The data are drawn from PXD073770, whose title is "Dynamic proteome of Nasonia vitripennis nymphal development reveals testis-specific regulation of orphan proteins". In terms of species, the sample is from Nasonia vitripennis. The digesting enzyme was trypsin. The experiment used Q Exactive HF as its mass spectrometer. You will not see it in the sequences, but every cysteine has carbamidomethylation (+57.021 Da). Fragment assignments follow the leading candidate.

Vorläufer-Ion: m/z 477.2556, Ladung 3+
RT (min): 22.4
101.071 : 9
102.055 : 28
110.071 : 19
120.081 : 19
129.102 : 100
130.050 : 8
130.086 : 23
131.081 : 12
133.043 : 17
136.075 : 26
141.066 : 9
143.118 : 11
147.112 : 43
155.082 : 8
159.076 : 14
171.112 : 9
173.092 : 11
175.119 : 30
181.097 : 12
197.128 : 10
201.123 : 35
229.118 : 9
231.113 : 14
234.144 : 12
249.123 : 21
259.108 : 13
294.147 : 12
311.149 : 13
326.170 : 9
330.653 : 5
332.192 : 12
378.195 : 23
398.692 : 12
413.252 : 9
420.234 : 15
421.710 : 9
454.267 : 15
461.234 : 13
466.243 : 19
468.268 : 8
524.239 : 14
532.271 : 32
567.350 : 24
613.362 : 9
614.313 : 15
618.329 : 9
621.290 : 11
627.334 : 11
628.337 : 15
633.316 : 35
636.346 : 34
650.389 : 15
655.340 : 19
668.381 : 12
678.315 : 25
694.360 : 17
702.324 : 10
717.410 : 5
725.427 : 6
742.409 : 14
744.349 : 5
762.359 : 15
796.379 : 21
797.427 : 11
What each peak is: 147.112 -> y1+; 332.192 -> y3+; 461.234 -> y4+; 532.271 -> y5+; 633.316 -> y6+; 762.359 -> y7+; 454.267 -> b4+; 567.350 -> b5+; 129.102 -> y1-H2O+; 130.086 -> y1-NH3+; 201.123 -> y2-NH3+; 744.349 -> y7-H2O+; 650.389 -> b6-H2O+; 326.170 -> internal PVE; 102.055 -> imm. E
Likeliest peptide: KPVELTETAENAK
Assignment confidence: 0.99
Other candidates: none in contention
Modifications: none | Molecular formula: C61H104N16O23 | Calculated monoisotopic mass: 1428.7460 Da | Matched intensity: 37% | Taxon: Nasonia vitripennis | Neutral mass: 1428.745 Da